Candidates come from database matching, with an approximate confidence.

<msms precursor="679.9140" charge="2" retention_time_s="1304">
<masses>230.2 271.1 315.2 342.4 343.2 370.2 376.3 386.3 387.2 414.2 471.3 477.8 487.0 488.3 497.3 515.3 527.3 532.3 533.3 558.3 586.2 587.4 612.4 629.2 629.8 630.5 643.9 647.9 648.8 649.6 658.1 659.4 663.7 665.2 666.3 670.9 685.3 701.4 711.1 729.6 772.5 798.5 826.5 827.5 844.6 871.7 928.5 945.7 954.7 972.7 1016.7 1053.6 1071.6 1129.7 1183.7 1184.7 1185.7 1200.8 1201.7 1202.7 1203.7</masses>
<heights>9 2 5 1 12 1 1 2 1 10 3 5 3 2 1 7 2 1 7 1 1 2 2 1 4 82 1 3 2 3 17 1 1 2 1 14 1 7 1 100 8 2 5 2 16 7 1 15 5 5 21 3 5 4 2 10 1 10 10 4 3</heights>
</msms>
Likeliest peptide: (tmt)-PSTSGVILSIR
Confidence in the match: 85%
Modified residues: a TMT 6/10/11-plex tag on the N-terminus
Formula: C57[13C]4H108N15[15N]O18
Observed mass: 1357.813 Da
Residues whose order the peaks leave open: P1-S2, S4-I7, L8-S9
Marked peaks:
386.3 → a2
414.2 → b2
471.3 → y4-NH3
488.3 → y4
515.3 → b3
670.9 → precursor-H2O 2+
826.5 → y8-H2O
844.6 → y8
871.7 → b7
945.7 → y9
1053.6 → b9-H2O
1071.6 → b9
1184.7 → b10
1185.7 → b10 iso1

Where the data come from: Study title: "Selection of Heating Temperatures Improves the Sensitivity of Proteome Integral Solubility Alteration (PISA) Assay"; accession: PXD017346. The sample under study is from Homo sapiens. Lysates reduced (TCEP), alkylated (iodoacetamide), SP3 on-bead Lys-C/trypsin digestion, TMT labelling, pooling, high-pH reversed-phase fractionation into 24 fractions; LC-MS/MS with FAIMS on Orbitrap Fusion. Sample conditions: material: cell line lysate. The proteins had been digested by trypsin. Instrument: Orbitrap Fusion; fragmentation: CID. The fragment scans are low resolution (about ±0.5 m/z).